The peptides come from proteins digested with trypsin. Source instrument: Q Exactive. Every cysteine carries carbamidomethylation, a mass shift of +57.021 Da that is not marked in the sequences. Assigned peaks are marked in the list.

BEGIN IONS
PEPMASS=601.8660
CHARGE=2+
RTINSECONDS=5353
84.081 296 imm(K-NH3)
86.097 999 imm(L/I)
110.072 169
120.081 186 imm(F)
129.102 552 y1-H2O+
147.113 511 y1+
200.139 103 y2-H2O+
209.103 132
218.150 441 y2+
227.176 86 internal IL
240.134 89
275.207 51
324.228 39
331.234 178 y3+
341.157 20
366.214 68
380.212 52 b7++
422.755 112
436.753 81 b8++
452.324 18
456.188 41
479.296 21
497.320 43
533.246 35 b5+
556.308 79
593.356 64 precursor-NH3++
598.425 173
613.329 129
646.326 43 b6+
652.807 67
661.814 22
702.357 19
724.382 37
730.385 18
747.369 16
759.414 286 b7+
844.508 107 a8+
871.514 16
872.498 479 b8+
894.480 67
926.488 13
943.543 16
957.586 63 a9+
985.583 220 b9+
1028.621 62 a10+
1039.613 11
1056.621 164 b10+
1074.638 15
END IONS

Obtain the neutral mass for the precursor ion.
Mass (neutral) 1201.717 Da, computed as (m/z − 1.00728) × 2.

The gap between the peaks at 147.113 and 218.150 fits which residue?
The spacing comes out at 71.037. That corresponds to alanine (A), residue mass 71.037.

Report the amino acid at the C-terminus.
Lysine, symbol K.

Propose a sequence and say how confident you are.
FGGRDILILAK 99%

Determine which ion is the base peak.
m/z 86.097 is identified as imm(L/I), representing the immonium ion of leucine or isoleucine.

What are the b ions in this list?
b5, b6, b7, b8, b9 and b10.